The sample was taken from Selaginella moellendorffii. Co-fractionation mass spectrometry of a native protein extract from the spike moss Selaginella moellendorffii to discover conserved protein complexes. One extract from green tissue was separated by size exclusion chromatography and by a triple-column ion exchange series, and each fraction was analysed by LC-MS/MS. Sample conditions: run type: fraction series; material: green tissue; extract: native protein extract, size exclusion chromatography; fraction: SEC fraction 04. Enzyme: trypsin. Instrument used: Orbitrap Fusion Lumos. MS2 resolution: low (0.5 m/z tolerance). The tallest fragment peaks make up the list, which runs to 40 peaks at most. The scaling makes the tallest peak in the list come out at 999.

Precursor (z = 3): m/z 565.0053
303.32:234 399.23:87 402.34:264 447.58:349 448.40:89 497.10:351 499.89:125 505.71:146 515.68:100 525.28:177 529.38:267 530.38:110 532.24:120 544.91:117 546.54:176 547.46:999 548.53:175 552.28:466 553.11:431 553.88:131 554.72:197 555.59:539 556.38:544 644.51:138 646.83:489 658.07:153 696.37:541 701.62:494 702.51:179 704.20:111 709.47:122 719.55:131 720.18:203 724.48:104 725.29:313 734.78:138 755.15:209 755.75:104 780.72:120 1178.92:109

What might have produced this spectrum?
- AIAPNLTVLVGELVGAR, probability 99%

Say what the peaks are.
303.32 is y3 +GAR, 402.34 is y4 +V, 515.68 is y5 +L, 644.51 is y6 +E, 701.62 is y7 +G, 719.55 is y14 2+, 755.15 is y15 2+ +A, 780.72 is b8, 447.58 is b9 2+ +L, 497.10 is b10 2+ +V, 525.28 is b11 2+ +G, 1178.92 is b12 +E, 646.83 is b13 2+ +L, 696.37 is b14 2+ +V, 724.48 is b15 2+ +G, 702.51 is y7 isotope

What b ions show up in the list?
b8, b9, b10, b11, b12, b13, b14 and b15.

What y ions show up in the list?
y3, y4, y5, y6, y7, y14 and y15.